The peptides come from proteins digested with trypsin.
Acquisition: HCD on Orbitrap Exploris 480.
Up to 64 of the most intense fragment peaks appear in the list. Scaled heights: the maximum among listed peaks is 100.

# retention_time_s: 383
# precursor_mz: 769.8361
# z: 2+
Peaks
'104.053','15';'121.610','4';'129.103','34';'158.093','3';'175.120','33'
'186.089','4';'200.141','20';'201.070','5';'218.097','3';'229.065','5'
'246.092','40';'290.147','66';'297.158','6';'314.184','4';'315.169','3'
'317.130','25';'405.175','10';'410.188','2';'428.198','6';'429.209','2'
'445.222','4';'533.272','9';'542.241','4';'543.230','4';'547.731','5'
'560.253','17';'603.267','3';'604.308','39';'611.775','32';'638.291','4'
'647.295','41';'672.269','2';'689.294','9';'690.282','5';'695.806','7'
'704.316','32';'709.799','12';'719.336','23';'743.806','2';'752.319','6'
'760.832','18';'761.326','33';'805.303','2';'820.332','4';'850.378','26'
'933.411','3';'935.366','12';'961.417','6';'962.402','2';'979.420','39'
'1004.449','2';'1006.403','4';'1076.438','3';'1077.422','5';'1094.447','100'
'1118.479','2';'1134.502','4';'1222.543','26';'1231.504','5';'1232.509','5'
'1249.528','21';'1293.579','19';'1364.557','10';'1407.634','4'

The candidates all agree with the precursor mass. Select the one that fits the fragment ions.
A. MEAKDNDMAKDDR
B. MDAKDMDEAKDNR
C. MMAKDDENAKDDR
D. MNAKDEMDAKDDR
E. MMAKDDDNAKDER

MNAKDEMDAKDDR, candidate D. b and y ion matches: 14 for A, 4 for B, 14 for C, 27 for D and 6 for E.

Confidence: 99%
Annotated peaks: [(104.05, "M immonium"), (158.09, "y(1)-NH3"), (175.12, "y(1)"), (186.09, "internal-NA"), (200.14, "internal-AK"), (218.10, "a(2)"), (229.07, "b(2)-NH3"), (246.09, "b(2)"), (290.15, "y(2)"), (314.18, "internal-NAK"), (315.17, "internal-AKD"), (317.13, "b(3)"), (405.18, "y(3)"), (428.20, "b(4)-NH3"), (429.21, "internal-NAKD"), (445.22, "b(4)"), (533.27, "y(4)"), (542.24, "b(5)-H2O"), (543.23, "b(5)-NH3"), (547.73, "y(9)++"), (560.25, "b(5)"), (603.27, "y(10)-NH3++"), (604.31, "y(5)"), (611.78, "y(10)++"), (638.29, "y(11)-H2O++"), (647.30, "y(11)++"), (672.27, "b(6)-NH3"), (689.29, "b(6)"), (695.81, "y(12)-NH3++"), (704.32, "y(12)++"), (719.34, "y(6)"), (760.83, "precursor-H2O++"), (761.33, "precursor-NH3++"), (820.33, "b(7)"), (850.38, "y(7)"), (935.37, "b(8)"), (961.42, "y(8)-H2O"), (962.40, "y(8)-NH3"), (979.42, "y(8)"), (1006.40, "b(9)"), (1076.44, "y(9)-H2O"), (1077.42, "y(9)-NH3"), (1094.45, "y(9)"), (1134.50, "b(10)"), (1222.54, "y(10)"), (1232.51, "b(11)-NH3"), (1249.53, "b(11)"), (1293.58, "y(11)"), (1364.56, "b(12)"), (1407.63, "y(12)")]